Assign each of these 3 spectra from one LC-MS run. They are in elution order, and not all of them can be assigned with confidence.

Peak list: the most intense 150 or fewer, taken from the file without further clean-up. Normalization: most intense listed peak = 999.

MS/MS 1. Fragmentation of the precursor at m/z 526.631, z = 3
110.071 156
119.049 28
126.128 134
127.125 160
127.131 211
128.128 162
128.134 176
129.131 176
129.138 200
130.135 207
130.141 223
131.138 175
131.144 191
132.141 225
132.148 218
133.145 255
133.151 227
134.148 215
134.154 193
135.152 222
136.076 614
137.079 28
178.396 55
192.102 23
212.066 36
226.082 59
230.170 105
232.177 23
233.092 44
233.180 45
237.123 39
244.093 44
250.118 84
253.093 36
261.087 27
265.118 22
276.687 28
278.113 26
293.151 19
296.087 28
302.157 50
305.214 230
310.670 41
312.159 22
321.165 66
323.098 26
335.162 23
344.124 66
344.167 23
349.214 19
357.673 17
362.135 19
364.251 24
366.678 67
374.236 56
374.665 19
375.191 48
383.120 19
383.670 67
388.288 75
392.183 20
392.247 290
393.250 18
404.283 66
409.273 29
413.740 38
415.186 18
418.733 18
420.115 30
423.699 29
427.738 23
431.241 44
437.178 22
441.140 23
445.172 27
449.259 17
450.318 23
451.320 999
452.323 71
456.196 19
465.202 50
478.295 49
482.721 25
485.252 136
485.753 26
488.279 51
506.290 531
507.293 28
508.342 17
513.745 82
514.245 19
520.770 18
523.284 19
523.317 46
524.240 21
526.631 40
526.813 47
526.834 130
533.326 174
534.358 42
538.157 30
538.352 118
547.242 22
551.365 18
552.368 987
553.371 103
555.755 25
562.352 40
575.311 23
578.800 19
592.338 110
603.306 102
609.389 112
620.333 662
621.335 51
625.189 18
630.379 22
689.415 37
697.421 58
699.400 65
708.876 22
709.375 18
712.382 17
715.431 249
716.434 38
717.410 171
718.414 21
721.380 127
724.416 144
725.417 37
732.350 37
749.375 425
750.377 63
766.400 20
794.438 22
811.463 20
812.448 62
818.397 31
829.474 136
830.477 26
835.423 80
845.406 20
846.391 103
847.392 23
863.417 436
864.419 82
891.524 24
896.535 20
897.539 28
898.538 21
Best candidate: (+304.21)-VEPSSDHAK(+304.21)
Confidence in the match: less likely
Peak identities: 110.071 [imm H] | 126.128 [tag reporter] | 127.125 [tag reporter] | 127.131 [tag reporter] | 128.128 [tag reporter] | 128.134 [tag reporter] | 129.131 [tag reporter] | 129.138 [tag reporter] | 130.135 [tag reporter] | 130.141 [tag reporter] | 131.138 [tag reporter] | 131.144 [tag reporter] | 132.141 [tag reporter] | 132.148 [tag reporter] | 133.145 [tag reporter] | 133.151 [tag reporter] | 134.148 [tag reporter] | 134.154 [tag reporter] | 135.152 [tag reporter] | 305.214 [whole tag] | 404.283 [b1] | 431.241 [y5++] | 451.320 [y1] | 452.323 [y1 iso1] | 523.284 [y7++] | 526.631 [precursor+++] | 533.326 [b2] | 578.800 [y8-H2O++] | 630.379 [b3] | 689.415 [a4] | 699.400 [b4-H2O] | 717.410 [b4] | 718.414 [b4 iso1]

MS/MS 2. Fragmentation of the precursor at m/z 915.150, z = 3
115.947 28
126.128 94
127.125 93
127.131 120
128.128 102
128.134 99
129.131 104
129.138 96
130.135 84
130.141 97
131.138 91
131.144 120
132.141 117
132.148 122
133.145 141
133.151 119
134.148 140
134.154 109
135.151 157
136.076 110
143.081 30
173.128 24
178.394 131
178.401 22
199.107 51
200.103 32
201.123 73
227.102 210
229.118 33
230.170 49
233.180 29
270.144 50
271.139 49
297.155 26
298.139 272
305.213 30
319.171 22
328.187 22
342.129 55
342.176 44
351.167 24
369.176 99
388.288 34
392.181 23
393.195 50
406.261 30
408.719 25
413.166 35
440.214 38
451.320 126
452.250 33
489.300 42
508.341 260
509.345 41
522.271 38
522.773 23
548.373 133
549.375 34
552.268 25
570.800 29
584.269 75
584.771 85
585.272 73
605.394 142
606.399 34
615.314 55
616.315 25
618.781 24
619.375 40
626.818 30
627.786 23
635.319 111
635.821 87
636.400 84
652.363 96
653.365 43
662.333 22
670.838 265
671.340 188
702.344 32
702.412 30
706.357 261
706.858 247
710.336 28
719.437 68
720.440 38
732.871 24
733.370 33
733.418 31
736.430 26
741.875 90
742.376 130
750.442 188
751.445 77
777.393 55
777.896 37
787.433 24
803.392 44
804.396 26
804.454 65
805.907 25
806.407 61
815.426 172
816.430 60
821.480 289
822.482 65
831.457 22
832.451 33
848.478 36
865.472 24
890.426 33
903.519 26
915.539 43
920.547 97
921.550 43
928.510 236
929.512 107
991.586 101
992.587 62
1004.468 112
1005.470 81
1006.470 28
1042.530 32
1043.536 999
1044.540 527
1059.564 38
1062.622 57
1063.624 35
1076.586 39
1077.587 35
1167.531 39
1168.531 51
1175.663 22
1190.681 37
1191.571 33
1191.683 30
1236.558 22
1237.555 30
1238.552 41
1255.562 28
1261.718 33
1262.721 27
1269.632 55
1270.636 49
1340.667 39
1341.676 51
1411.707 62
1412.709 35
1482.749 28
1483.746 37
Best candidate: not identified

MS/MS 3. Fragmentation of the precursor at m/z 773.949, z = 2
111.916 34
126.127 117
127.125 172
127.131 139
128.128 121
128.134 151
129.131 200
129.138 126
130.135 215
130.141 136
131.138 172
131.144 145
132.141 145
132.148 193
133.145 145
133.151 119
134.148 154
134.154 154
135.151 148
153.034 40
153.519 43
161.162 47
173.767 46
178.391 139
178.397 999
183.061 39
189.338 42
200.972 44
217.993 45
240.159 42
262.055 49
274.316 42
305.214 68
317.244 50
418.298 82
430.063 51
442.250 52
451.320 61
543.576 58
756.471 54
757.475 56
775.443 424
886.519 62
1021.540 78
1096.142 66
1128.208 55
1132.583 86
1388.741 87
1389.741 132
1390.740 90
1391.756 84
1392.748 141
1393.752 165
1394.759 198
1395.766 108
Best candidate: no peptide assigned

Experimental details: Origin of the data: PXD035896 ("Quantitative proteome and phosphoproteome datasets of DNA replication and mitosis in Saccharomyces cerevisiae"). The sample was taken from Saccharomyces cerevisiae. The study profiles proteome and phosphoproteome changes during S-phase progression and mitotic arrest in budding yeast. Triplicate cultures were synchronized in G1 with alpha factor and released into fresh medium (harvested at 30 and 40 min, early and late S-phase) or into nocodazole (harvested at 90 min, mitotic arrest). Samples were multiplexed with TMT isobaric tags. Sample conditions: strain: W303; material: cells; genotype: wild type; medium: YEPD (yeast extract, peptone, glucose); method: TMT isobaric labelling. The peptides result from digestion with trypsin. Fragment ions were generated by HCD.